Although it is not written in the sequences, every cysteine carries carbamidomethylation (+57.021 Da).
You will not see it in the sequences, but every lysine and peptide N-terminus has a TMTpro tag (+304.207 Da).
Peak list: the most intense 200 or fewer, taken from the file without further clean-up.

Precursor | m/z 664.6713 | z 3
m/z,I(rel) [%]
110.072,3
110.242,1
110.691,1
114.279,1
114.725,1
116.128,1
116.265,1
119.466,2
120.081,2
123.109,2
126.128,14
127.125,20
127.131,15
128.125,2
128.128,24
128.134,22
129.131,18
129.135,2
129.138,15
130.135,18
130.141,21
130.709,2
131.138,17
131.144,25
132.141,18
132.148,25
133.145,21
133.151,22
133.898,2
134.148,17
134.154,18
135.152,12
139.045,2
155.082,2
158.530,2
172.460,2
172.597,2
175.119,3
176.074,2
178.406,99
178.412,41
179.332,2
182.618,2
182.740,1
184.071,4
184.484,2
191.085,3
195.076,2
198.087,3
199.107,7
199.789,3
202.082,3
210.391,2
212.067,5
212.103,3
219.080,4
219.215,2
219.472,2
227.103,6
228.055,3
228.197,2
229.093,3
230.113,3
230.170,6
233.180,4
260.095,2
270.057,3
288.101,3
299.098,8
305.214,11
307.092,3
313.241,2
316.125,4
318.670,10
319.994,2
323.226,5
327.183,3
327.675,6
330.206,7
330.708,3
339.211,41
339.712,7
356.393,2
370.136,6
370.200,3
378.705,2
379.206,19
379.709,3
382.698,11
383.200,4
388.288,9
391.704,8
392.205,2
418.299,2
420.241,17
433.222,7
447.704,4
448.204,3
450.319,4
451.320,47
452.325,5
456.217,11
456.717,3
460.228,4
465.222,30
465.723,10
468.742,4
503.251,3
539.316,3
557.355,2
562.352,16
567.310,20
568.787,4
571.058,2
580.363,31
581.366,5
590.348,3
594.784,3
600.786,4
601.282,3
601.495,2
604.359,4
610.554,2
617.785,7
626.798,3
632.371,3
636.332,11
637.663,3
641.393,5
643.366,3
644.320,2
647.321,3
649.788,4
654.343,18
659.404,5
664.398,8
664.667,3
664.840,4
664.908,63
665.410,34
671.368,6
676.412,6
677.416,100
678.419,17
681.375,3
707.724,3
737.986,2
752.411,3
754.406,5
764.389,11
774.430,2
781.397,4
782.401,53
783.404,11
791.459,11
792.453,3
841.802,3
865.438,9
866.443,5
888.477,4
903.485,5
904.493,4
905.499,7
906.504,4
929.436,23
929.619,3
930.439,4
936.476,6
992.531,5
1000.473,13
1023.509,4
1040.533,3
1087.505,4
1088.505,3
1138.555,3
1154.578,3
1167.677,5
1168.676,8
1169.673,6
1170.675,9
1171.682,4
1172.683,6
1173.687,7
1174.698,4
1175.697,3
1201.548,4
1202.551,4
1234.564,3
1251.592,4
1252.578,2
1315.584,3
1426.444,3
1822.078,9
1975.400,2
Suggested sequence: DFSQM[+15.9949]ASNNPEK, 99%
Molecular formula: C72[13C]14H136N18[15N]4O29S | Protein: Arf-GAP with coiled-coil, ANK repeat and PH domain-containing protein 2 (ACAP2, Q15057) | Protein positions: 756-767 | Taxon: Homo sapiens | Observed mass: 1990.992 Da | Order not fixed by the main ion series: none
Explained peaks: 451.320 y1, 580.363 y2, 677.416 y3, 339.211 y3(2+), 791.459 y4, 905.499 y5, 992.531 y6, 420.241 b1, 567.310 b2, 654.343 b3, 782.401 b4, 929.436 b5, 1000.473 b6, 1087.505 b7, 1201.548 b8, 1315.584 b9, 562.352 y2-H2O, 659.404 y3-H2O, 330.206 y3-H2O(2+), 774.430 y4-NH3, 888.477 y5-NH3, 636.332 b3-H2O, 764.389 b4-H2O, 865.438 b5-CH4SO, 936.476 b6-CH4SO, 1023.509 b7-CH4SO, 1251.592 b9-CH4SO, 539.316 a2, 754.406 a4, 664.667 prec(3+), 184.071 int SN-H2O, 191.085 int M[+15.9949]A-CO, 199.107 int PE-CO, 202.082 int SN, 212.103 int NP, 219.080 int M[+15.9949]A, 227.103 int PE, 229.093 int NN, 316.125 int SNN, 120.081 F immonium, 305.214 tag ion, 126.128 reporter, 127.125 reporter, 127.131 reporter, 128.125 reporter, 128.128 reporter, 128.134 reporter, 129.131 reporter, 129.135 reporter, 129.138 reporter, 130.135 reporter, 130.141 reporter, 131.138 reporter, 131.144 reporter, 132.141 reporter, 132.148 reporter, 133.145 reporter, 133.151 reporter, 134.148 reporter, 134.154 reporter, 135.152 reporter, 330.708 y3-H2O(2+) isotope, 339.712 y3(2+) isotope, 452.325 y1 isotope, 581.366 y2 isotope, 678.419 y3 isotope, 783.404 b4 isotope, 866.443 b5-CH4SO isotope, 906.504 y5 isotope, 930.439 b5 isotope, 1088.505 b7 isotope, 1202.551 b8 isotope

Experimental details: Sample: Homo sapiens. The sample: strain: HCT116; material: cell lysate; extract: soluble fraction after 48-58 °C heat gradient; multiplexed treatments: water control, O-acetyl-ADP-ribose, ADP-ribose, nicotinamide, NAD, AMP (1 mM each). Digestion was done with trypsin. Recorded with HCD fragmentation (instrument: Orbitrap Fusion Lumos).